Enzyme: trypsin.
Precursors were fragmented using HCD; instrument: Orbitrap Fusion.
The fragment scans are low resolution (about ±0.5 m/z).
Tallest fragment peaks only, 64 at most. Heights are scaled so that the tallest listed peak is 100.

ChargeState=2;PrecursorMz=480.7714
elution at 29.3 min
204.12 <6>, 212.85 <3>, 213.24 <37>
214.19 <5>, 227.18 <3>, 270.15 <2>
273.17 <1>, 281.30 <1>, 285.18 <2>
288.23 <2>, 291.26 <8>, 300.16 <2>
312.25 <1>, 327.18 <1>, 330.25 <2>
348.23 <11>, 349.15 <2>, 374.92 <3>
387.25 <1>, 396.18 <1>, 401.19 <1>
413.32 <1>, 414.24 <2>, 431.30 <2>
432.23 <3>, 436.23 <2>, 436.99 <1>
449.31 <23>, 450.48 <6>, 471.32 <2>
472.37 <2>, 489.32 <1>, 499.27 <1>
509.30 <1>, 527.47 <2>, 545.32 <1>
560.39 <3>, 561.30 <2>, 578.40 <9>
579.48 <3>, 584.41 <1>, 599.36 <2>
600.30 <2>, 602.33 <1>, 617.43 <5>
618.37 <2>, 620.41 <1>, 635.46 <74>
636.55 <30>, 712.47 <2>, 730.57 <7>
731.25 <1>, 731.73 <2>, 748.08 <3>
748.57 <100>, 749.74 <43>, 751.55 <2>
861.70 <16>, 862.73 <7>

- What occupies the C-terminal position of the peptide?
  It is lysine (K).

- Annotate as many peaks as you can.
  204.12 = y2 +GK, 291.26 = y3 +S, 348.23 = y4 +G, 449.31 = y5 +T, 578.40 = y6 +E, 635.46 = y7 +G, 748.57 = y8 +I, 374.92 = y8(2+), 861.70 = y9 +L, 213.24 = b2 +VL, 432.23 = y5-NH3, 560.39 = y6-H2O, 617.43 = y7-H2O, 730.57 = y8-H2O, 450.48 = y5 M+1, 579.48 = y6 M+1, 636.55 = y7 M+1, 749.74 = y8 M+1, 862.73 = y9 M+1

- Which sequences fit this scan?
  1. VLIGETGSGK [almost certain, 99%]

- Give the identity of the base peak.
  At m/z 748.57 the ion is y8, which denotes the last 8 residues (IGETGSGK), charge 1+.

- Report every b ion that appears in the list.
  b2.